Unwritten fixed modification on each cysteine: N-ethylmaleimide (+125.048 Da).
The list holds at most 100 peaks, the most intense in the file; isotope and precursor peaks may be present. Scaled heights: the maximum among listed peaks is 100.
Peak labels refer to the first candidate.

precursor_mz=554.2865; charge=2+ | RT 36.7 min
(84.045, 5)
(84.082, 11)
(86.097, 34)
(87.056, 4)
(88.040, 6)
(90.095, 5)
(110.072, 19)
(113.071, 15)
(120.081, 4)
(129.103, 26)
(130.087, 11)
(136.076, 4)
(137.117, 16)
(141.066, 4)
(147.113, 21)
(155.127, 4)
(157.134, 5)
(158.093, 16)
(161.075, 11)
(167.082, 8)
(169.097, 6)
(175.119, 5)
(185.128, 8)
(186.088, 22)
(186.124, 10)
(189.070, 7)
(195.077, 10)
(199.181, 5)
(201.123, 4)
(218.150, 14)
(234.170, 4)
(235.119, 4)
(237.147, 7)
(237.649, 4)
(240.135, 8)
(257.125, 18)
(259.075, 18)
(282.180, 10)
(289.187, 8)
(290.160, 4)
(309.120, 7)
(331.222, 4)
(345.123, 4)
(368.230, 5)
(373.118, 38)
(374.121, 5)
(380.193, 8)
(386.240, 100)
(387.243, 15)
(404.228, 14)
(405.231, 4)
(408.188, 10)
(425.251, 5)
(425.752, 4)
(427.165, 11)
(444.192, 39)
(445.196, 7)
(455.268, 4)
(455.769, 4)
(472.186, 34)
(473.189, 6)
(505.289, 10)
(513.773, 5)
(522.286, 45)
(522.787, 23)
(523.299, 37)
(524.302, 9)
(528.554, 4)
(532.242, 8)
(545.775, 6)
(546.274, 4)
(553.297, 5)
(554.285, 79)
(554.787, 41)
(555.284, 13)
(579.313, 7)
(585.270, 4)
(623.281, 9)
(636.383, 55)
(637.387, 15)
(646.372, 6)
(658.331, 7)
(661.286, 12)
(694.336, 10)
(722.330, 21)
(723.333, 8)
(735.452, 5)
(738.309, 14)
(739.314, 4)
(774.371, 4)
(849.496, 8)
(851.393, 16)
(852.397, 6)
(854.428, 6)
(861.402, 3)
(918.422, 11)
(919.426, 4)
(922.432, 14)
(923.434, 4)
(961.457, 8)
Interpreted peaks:
147.113,y1+
218.150,y2+
289.187,y3+
386.240,y4+
523.299,y5+
636.383,y6+
735.452,y7+
368.230,y7++
849.496,y8+
425.251,y8++
259.075,b2+
373.118,b3+
472.186,b4+
585.270,b5+
722.330,b6+
961.457,b9+
129.103,y1-H2O+
130.087,y1-NH3+
201.123,y2-NH3+
195.077,b2-CH4SO+
309.120,b3-CH4SO+
408.188,b4-CH4SO+
658.331,b6-CH4SO+
84.045,a1+
345.123,a3+
444.192,a4+
694.336,a6+
522.286,precursor-CH4SO++
545.775,precursor-NH3++
554.285,precursor++
169.097,int(PA)
235.119,int(HP)
240.135,int(PAA)
84.082,imm K-NH3
86.097,imm L/I
87.056,imm N
110.072,imm H
374.121,b3+ M+1
387.243,y4+ M+1
425.752,y8++ M+1
445.196,a4+ M+1
473.189,b4+ M+1
522.787,precursor-CH4SO++ M+1
524.302,y5+ M+1
546.274,precursor-NH3++ M+1
554.787,precursor++ M+1
555.284,precursor++ M+2
637.387,y6+ M+1
723.333,b6+ M+1
Interpretation: [-17.0265]-QM[+15.9949]NVLHPAAK
Confidence in the match: almost certain
Modifications: cyclisation to pyroglutamate on the N-terminus and oxidation on M2
Calculated mass: 1106.5543 Da
Cleavages seen: 8 of 9
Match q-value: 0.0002
From protein: T-complex protein 1 subunit delta (CCT4, Q9VK69)
Residues: 73-82
Residues the ladder does not order: Q1-M2

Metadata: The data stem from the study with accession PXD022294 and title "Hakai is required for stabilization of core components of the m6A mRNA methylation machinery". The sample was taken from Drosophila melanogaster. Experimental condition: strain: S2R+; material: cells; silac mix: Hakai knockdown (heavy) vs lacZ control knockdown (light), forward. Enzyme used for proteolysis: trypsin. The peptide ions were fragmented by HCD; the mass spectrometer was Q Exactive Plus.